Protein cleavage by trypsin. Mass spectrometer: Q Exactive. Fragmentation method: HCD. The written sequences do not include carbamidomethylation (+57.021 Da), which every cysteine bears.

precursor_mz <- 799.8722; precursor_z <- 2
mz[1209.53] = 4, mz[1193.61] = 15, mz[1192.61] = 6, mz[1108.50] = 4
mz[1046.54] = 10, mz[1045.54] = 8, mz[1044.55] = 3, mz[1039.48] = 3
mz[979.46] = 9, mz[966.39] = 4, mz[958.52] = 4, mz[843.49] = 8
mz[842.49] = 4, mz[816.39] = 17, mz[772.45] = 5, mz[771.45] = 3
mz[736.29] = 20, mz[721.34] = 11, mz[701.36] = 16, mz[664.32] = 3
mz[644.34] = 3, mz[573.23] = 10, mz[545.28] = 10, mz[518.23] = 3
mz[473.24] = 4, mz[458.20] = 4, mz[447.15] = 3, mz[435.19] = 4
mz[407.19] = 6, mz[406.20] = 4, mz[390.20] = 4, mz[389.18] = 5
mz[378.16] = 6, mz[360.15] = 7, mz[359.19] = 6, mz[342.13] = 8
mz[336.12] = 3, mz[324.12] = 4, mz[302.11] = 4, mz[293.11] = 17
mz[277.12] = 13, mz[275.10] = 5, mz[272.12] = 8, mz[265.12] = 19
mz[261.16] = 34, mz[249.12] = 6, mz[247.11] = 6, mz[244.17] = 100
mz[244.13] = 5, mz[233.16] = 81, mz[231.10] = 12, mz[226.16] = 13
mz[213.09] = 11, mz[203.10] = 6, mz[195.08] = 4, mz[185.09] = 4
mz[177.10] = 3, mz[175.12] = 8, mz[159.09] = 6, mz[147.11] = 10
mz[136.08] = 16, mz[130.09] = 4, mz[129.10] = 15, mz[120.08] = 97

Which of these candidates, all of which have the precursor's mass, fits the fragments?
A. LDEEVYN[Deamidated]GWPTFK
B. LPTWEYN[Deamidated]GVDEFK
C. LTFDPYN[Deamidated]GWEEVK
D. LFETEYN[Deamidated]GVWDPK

LFETEYN[Deamidated]GVWDPK, option D. Per candidate, the matched b and y ions number 1 for A, 1 for B, 1 for C and 12 for D.

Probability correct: 99%
Interpreted peaks: 244.17 (y2); 120.08 (imm(F)); 233.16 (a2); 261.16 (b2); 265.12 (internal EY-CO); 816.39 (y7); 293.11 (internal EY); 136.08 (imm(Y)); 701.36 (y6); 129.10 (y1-H2O); 277.12 (internal FE); 226.16 (y2-H2O); 231.10 (internal ET); 213.09 (internal DP); 147.11 (y1); 545.28 (y4); 979.46 (y8); 272.12 (internal N[Deamidated]GV); 378.16 (internal FET); 203.10 (internal ET-CO); 249.12 (internal FE-CO); 159.09 (imm(W)); 359.19 (y3); 275.10 (internal EY-H2O); 458.20 (internal N[Deamidated]GVW); 302.11 (internal WD); 130.09 (y1-NH3); 1209.53 (y10); 435.19 (internal YN[Deamidated]GV); 473.24 (b4-H2O); 1108.50 (y9); 390.20 (b3); 185.09 (internal DP-CO); 336.12 (internal YN[Deamidated]G); 644.34 (y5)